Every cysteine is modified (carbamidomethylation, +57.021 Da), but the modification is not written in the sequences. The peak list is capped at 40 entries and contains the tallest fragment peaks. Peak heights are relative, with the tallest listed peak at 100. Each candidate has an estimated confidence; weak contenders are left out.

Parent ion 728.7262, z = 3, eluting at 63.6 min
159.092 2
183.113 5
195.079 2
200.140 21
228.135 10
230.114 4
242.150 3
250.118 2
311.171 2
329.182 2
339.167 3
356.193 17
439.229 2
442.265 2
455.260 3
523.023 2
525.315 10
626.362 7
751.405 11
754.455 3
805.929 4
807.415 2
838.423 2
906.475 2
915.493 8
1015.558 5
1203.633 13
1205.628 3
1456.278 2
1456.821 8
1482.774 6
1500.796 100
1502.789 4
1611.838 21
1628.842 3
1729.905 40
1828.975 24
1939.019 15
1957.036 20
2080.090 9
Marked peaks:
| m/z | ion |
|---|---|
| 525.32 | y5 |
| 626.36 | y6 |
| 754.46 | y7 |
| 1015.56 | y9 |
| 1203.63 | y11 |
| 1500.80 | y14 |
| 1628.84 | y15 |
| 1729.91 | y16 |
| 1828.98 | y17 |
| 1957.04 | y18 |
| 228.14 | b2 |
| 356.19 | b3 |
| 455.26 | b4 |
| 442.27 | y8-18^2 |
| 1482.77 | y14-18 |
| 1611.84 | y15-17 |
| 805.93 | y15-18^2 |
| 906.48 | y17-17^2 |
| 1939.02 | y18-18 |
| 339.17 | b3-17 |
| 200.14 | a2 |
| 230.11 | int. TQ |
| 242.15 | int. LQ |
| 311.17 | int. QVT-18 |
| 329.18 | int. QVT |
Suggested sequence: NLQVTQPTVGMNFKTPRGPV (99%)
Modifications: none; Formula: C96H158N28O28S; Calculated monoisotopic mass: 2183.1521 Da; Error: +2.1 ppm; Share of listed intensity explained: 85%; Bond coverage: 10 of 19; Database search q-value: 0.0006; Protein's organism: Homo sapiens; Precursor neutral mass: 2183.157 Da; Residues the ladder does not order: N1-L2, P7-V9, G10-M11, N12-F13, P16-V20

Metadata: This one is from Homo sapiens. The study profiles MHC class I-presented peptides of human induced pluripotent stem cells to find pluripotency-associated peptides that could serve as shared tumor-specific antigens. Three iPSC lines were analysed either untreated or after interferon gamma treatment to raise MHC-I levels, each in two technical injections. Sample conditions: strain: Fibro-iPSC; material: cells; treatment: untreated; extract: MHC class I immunoprecipitation (W6/32). Which protease was used? None; the peptides were measured undigested. The instrument in this experiment was Q Exactive HF.